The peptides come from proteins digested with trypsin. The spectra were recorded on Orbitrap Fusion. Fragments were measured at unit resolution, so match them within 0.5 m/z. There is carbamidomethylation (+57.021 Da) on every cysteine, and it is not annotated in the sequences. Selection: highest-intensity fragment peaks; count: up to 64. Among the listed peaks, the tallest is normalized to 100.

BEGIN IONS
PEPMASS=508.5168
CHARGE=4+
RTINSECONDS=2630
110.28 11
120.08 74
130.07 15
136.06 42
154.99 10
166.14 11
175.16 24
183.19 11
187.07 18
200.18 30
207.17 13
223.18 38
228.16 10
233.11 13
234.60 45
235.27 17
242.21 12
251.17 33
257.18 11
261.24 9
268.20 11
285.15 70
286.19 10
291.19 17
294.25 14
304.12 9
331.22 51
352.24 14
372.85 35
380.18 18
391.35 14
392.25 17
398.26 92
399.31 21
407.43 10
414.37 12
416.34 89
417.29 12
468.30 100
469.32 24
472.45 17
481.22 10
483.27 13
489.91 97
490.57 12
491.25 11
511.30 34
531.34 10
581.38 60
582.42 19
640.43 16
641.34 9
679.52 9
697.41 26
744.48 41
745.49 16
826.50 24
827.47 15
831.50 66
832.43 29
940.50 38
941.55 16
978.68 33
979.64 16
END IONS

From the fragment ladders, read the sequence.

Neutral mass 2030.038 Da (precursor m/z 508.5168, 4+).

y series read C-terminus first; origin at water plus a proton (19.018):
y1 175.16: +156.14 = R
y? 331.22: +156.06 = a gap that could be R, or G + V
y? 468.30: +137.08 = H
y? 581.38: +113.08 = L/I
y? 744.48: +163.10 = Y
y? 831.50: +87.02 = S
y? 978.68: +147.18 = F
Subtract the last y ion from the whole peptide (MH+): 1052.37 = an unresolved gap

Reading from the N-terminal end, the b series starts at a proton (1.007):
b2 285.15: +284.14 = a gap that could be F + H, or H + M(+15.99), or K/Q + R
b3 398.26: +113.11 = L/I
b4 511.30: +113.04 = L/I
b5 640.43: +129.13 = E
b6 697.41: +56.98 = G
b7 826.50: +129.09 = E
b8 940.50: +114.00 = N

Joining the ladders at b 940.50 and y 978.68: 112.87 = L/I

From these steps alone: <284.14>LLEGENLFSYLH<156.06>R. Each L may be isoleucine.

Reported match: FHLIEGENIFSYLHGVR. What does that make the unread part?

FH accounts for the 284.14 gap (calc. 284.127).
GV accounts for the 156.06 gap (calc. 156.090).
The whole peptide comes to 2030.037 Da, against 2030.038 measured.

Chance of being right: 99%
Peak labels: 468.30: y4; 489.91: y8^2; 398.26: b3; 416.34: y7^2; 120.08: imm. F; 285.15: b2; 831.50: y7; 581.38: y5; 331.22: y3; 136.06: imm. Y; 744.48: y6; 940.50: b8; 372.85: y6^2; 511.30: b4; 978.68: y8; 832.43: y7 iso1; 697.41: b6; 175.16: y1; 826.50: b7; 469.32: y4 iso1; 399.31: b3 iso1; 582.42: y5 iso1; 291.19: y5^2; 640.43: b5; 745.49: y6 iso1; 941.55: b8 iso1; 979.64: y8 iso1; 827.47: b7 iso1; 257.18: a2 or y2-17; 166.14: y3^2; 641.34: b5 iso1